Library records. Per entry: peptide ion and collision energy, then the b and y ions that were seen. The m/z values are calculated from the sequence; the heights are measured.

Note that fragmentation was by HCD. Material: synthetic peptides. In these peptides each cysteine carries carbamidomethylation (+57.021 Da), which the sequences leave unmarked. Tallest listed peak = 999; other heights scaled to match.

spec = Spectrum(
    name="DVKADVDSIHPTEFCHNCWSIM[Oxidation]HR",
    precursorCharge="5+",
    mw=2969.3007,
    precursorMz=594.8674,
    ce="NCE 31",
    peakList=[(175.1190, 320, "y1"), (215.1026, 237, "b2"), (230.1103, 157, "y3^2"), (286.6523, 63, "y4^2"), (312.1779, 479, "y2"), (330.1683, 79, "y5^2"), (414.2347, 235, "b4"), (459.2133, 999, "y3"), (503.2233, 112, "y7^2"), (529.2617, 397, "b5"), (540.7697, 285, "b10^2"), (560.2448, 162, "y8^2"), (589.2960, 111, "b11^2"), (628.3301, 126, "b6"), (628.7742, 208, "y9^2"), (630.9326, 819, "y14^3"), (655.9635, 100, "b17^3"), (659.3293, 500, "y5"), (676.6189, 144, "y15^3"), (704.3412, 186, "b13^2"), (709.3071, 413, "b18^3"), (743.3243, 308, "y17^3"), (781.6666, 360, "y18^3"), (782.3237, 493, "y11^2"), (800.3442, 171, "b20^3"), (814.6894, 239, "y19^3"), (845.4087, 134, "y6"), (853.0317, 224, "y20^3"), (897.3689, 183, "y13^2"), (926.4202, 85, "b16^2"), (943.4731, 187, "b9"), (945.8953, 358, "y14^2"), (1080.5320, 93, "b10")]
)

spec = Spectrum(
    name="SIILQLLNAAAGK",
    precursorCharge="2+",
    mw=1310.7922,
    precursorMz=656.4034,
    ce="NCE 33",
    peakList=[(147.1128, 380, "y1"), (201.1234, 999, "b2"), (204.1343, 194, "y2"), (266.1479, 28, "y6^2"), (275.1714, 159, "y3"), (314.2074, 467, "b3"), (346.2085, 136, "y4"), (417.2456, 100, "y5"), (427.2915, 57, "b4"), (531.2885, 248, "y6"), (644.3726, 427, "y7"), (668.4341, 37, "b6"), (757.4567, 553, "y8"), (885.5153, 367, "y9"), (998.5993, 940, "y10"), (1111.6833, 344, "y11")]
)

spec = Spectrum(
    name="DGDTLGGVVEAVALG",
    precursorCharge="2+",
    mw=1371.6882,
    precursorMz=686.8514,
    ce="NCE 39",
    peakList=[(173.0557, 339, "b2"), (189.1234, 999, "y2"), (288.0826, 331, "b3"), (389.1303, 699, "b4"), (502.2144, 226, "b5"), (616.2573, 307, "b7"), (715.3257, 637, "b8"), (814.3941, 284, "b9"), (943.4367, 197, "b10"), (1014.4738, 330, "b11")]
)